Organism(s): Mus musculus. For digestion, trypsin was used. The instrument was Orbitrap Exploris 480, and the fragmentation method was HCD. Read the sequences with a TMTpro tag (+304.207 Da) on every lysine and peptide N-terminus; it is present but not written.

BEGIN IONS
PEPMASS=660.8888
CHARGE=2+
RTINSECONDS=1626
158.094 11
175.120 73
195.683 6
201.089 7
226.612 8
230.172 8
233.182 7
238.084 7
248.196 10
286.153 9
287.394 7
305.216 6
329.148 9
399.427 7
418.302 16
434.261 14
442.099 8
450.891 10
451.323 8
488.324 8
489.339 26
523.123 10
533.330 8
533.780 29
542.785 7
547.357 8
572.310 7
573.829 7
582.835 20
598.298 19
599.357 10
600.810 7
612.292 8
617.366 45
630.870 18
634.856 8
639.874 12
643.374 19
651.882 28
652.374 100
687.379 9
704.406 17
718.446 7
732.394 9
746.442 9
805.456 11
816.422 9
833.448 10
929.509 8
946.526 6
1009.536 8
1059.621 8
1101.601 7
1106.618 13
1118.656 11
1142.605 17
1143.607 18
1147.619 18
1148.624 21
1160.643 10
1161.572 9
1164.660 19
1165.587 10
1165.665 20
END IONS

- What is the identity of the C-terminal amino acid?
  Arginine, written R.

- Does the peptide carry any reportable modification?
  None.

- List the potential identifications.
  QRDELLSR (confidence 0.99)

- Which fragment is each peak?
  158.094: y1-NH3, 175.120: y1, 305.216: intact tag, 488.324: y4, 573.829: b7++, 599.357: y5-H2O, 617.366: y5, 651.882: precursor-H2O++, 652.374: precursor-NH3++, 687.379: b3-NH3, 704.406: b3, 732.394: y6, 805.456: a4, 816.422: b4-NH3, 833.448: b4, 929.509: b5-NH3, 946.526: b5, 1059.621: b6

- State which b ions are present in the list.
  b3, b4, b5, b6 and b7.